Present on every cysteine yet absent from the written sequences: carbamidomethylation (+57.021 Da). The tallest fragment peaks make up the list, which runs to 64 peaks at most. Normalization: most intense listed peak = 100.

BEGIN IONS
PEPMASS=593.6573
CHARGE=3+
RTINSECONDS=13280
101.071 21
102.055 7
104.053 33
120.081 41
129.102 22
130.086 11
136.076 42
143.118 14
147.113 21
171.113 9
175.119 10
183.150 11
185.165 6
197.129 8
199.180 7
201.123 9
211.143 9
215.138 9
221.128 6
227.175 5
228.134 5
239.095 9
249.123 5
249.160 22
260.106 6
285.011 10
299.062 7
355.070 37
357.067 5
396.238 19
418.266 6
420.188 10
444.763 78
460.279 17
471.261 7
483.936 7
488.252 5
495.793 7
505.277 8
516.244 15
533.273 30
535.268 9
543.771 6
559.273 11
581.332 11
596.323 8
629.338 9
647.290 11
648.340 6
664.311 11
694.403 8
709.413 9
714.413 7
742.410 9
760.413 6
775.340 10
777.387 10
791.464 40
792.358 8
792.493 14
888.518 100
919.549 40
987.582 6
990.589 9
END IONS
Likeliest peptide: FTGNIMQVPPLYSALK, probability 0.99
Monoisotopic mass: 1777.9437 Da; Matched intensity: 63%; Taxon: Homo sapiens; Stretches of unproven order: F1-T2, G3-N4, P10-L11, S13-L15
Ions assigned: {"y8": 888.518, "y8++": 444.763, "imm(Y)": 136.076, "imm(F)": 120.081, "y7": 791.464, "imm(M)": 104.053, "b5": 533.273, "y1-H2O": 129.102, "imm(Q)": 101.071, "y1": 147.113, "y7++": 396.238, "b5-NH3": 516.244, "internal PL-CO": 183.150, "b6-NH3": 647.290, "y5": 581.332, "b6": 664.311, "y1-NH3": 130.086, "b7-NH3": 775.340, "b4": 420.188, "internal PL": 211.143, "y4-NH3++": 201.123, "a5": 505.277, "internal VP": 197.129, "internal PPLY": 471.261, "internal MQ": 260.106, "y4": 418.266, "y9": 987.582, "a2": 221.128, "internal NI": 228.134, "b2": 249.123}

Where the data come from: Sample origin: Homo sapiens. The sample: material: cell line; strain: IOSE7675. The digesting enzyme was trypsin. Tandem mass spectra were obtained by HCD.